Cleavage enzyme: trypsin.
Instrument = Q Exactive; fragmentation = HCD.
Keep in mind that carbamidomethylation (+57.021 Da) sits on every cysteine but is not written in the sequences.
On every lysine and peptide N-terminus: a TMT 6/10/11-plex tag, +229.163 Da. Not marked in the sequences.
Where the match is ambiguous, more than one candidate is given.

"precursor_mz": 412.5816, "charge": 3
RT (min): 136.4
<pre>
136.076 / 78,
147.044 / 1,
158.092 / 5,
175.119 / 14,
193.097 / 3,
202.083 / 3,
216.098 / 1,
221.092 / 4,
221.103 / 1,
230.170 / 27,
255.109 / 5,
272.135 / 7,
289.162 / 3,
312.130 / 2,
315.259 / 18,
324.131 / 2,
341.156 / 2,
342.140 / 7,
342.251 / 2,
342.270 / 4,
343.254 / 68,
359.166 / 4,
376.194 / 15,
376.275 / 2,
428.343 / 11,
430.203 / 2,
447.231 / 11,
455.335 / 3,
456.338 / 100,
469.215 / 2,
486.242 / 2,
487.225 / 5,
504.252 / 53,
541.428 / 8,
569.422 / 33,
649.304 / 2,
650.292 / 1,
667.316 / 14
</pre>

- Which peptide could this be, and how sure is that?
  1. LLIYGASNR - 0.99

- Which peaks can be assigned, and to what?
  456.34	b2
136.08	Y immonium
343.25	b1
504.25	y5
569.42	b3
230.17	tag ion
315.26	a1
376.19	y3
667.32	y6
175.12	y1
428.34	a2
447.23	y4
541.43	a3
272.14	y2-NH3
487.23	y5-NH3
158.09	y1-NH3
359.17	y3-NH3
221.09	internal YG
202.08	internal SN
289.16	y2
193.10	internal YG-CO
486.24	y5-H2O
649.30	y6-H2O
430.20	y4-NH3
650.29	y6-NH3
216.10	internal GAS